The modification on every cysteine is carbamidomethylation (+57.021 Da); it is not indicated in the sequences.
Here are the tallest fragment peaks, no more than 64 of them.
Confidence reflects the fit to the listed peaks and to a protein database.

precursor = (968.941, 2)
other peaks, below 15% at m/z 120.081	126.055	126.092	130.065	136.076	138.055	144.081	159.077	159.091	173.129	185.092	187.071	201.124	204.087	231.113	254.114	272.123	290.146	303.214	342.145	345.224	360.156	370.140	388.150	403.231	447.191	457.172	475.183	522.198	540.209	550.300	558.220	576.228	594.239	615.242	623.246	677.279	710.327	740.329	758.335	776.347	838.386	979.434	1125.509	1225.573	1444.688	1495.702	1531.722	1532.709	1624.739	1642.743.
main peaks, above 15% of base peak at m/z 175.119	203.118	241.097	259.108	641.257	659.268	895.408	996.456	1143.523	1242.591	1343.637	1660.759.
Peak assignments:
y9 1143.523
b2-H2O 259.108
y8 996.456
y7 895.408
y10 1242.591
y11 1343.637
y1 175.119
y14 1660.759
b4-H2O 475.183
y5 710.327
F immonium 120.081
y12 1444.688
y9-H2O 1125.509
y2 290.146
y6 838.386
b3-H2O 388.150
y4 550.300
y14-H2O 1642.743
y3 403.231
b6-H2O 677.279
b5-H2O 576.228
y13 1531.722
y8-NH3 979.434
internal TG 159.077
b7-H2O 776.347
b5 594.239
internal TV 201.124
internal TV-CO 173.129
y10-NH3 1225.573
Peptide candidates:
  (ac)-FSESTTVFTGQCFIDR: 0.85
Matched intensity: 64%
Backbone bonds with an ion: 14 of 15
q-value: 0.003
Stretches of unproven order: F1-S2

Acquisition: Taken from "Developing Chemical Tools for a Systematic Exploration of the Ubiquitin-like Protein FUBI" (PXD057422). The sample is from Homo sapiens. The peptides result from digestion with trypsin. Analysis was carried out on Orbitrap Exploris 480. These are deconvoluted peaks, so an ion of higher charge, the precursor included, can appear at its 1+ m/z.